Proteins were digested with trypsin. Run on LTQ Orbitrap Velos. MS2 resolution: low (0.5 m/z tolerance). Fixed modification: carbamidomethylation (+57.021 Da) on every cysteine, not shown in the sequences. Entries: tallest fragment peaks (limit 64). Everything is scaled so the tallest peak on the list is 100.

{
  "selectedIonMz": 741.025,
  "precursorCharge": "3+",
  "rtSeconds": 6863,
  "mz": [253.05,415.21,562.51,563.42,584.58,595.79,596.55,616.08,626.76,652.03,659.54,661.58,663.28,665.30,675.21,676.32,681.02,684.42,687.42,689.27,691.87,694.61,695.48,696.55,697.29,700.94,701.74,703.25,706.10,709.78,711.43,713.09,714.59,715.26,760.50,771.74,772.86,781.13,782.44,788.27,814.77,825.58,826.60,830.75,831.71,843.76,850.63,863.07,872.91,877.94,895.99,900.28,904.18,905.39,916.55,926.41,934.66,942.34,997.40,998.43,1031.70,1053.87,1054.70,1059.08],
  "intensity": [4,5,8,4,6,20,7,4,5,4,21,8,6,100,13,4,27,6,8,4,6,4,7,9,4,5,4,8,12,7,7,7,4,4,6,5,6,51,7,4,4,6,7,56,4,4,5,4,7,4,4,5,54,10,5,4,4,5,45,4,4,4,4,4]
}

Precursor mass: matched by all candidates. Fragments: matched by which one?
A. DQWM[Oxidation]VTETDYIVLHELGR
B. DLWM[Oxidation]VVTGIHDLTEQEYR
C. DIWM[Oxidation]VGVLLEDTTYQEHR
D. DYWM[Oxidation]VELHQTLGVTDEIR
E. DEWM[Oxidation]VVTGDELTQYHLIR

Answer B: DLWM[Oxidation]VVTGIHDLTEQEYR. The matched b and y ions number 3 for A, 17 for B, 10 for C, 3 for D and 6 for E.

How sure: almost certain
Marked peaks:
ion	m/z
y9^2+	595.79
y11^2+	681.02
y13^2+	781.13
y14^2+	830.75
y15^2+	904.18
y16^2+	997.40
y16^3+	665.30
b3	415.21
b4	562.51
b6	760.50
b15^2+	877.94